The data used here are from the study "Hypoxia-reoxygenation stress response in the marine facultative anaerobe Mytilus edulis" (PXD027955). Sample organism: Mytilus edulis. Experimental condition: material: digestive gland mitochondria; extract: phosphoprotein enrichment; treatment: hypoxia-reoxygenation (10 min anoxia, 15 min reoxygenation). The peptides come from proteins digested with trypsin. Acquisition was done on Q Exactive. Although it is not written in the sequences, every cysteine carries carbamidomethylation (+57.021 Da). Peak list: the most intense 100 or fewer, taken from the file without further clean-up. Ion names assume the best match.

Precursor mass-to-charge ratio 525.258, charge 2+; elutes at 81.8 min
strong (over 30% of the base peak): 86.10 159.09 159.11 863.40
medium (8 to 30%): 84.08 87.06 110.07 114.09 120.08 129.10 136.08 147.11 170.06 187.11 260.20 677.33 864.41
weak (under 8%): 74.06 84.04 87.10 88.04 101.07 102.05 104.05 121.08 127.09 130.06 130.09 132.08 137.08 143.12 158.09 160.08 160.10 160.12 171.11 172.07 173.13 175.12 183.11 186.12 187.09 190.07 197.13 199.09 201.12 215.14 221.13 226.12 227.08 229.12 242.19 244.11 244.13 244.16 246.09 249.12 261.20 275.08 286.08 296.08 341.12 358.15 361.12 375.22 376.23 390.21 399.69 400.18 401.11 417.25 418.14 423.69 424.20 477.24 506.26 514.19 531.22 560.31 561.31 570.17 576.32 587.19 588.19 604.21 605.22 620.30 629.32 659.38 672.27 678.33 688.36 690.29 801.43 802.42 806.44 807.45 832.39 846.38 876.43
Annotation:
  84.08 imm. K-NH3
  86.10 imm. L/I
  87.06 imm. N
  87.10 imm. L/I iso1
  88.04 imm. D
  104.05 imm. M
  129.10 y1-H2O
  130.09 y1-NH3
  147.11 y1
  159.09 imm. W
  159.11 a2
  160.10 imm. W iso1
  160.12 a2 iso1
  172.07 GN internal
  187.11 b2
  201.12 DL-CO internal
  229.12 DL internal
  242.19 y2-H2O
  244.11 WG internal
  246.09 NM internal
  260.20 y2
  261.20 y2 iso1
  358.15 WGN internal
  361.12 NMD internal
  375.22 y3
  376.23 y3 iso1
  418.14 GNMD internal
  423.69 y7-NH3++
  424.20 y7-NH3++ iso1
  506.26 y4
  620.30 y5
  677.33 y6
  678.33 y6 iso1
  846.38 y7-NH3
  863.40 y7
  864.41 y7 iso1
Sequences that fit: {"SVWGNMDLK": "99%"}
Theoretical neutral mass: 1048.5012 Da
Share of listed intensity explained: 69%
Cleavages seen: 7 of 8
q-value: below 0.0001
Protein's organism: Mytilus edulis
Neutral mass: 1048.501 Da